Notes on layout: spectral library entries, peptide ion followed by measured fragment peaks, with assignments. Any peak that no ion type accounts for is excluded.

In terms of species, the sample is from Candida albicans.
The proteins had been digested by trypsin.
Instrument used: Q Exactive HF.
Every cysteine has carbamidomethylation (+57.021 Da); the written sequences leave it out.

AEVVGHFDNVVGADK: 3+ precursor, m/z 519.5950
120.081 6 imm(F)
129.102 98 y1-H2O
130.086 8 y1-NH3
147.113 16 y1
167.093 8 y3++
173.092 100 a2
195.087 18 GH internal
201.087 92 b2
228.134 7 VGA internal
262.139 23 y2
294.156 10 VGH internal
300.155 18 b3
333.176 10 y3
390.197 68 y4
393.224 8 VVGH internal
489.266 51 y5
551.268 45 y10++
579.779 63 y11++
629.313 62 y12++
678.848 76 y13++
702.376 11 y7
734.364 9 y14-H2O++
743.370 14 y14++
817.403 25 y8
964.471 49 y9
969.437 15 b9
1068.504 7 b10
1158.551 19 y11
ID confidence: 99%

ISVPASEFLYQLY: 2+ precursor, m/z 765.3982
120.081 12 imm(F)
136.075 100 imm(Y)
182.081 50 y1
183.112 13 b2-H2O
201.123 19 b2
238.118 9 PAS-H2O internal
256.128 11 PAS internal
282.181 41 b3-H2O
295.164 53 y2
364.150 7 SEF internal
385.170 30 PASE internal
405.213 48 y3-H2O
424.221 7 FLY internal
477.234 8 SEFL internal
532.239 28 PASEF internal
552.281 9 FLYQ internal
553.263 9 EFLY internal
645.323 55 PASEFL internal
813.410 33 b8-H2O
831.422 19 b8
926.496 26 b9-H2O
944.506 16 b9
1217.621 10 b11-H2O
1230.604 8 y10
ID confidence: 99%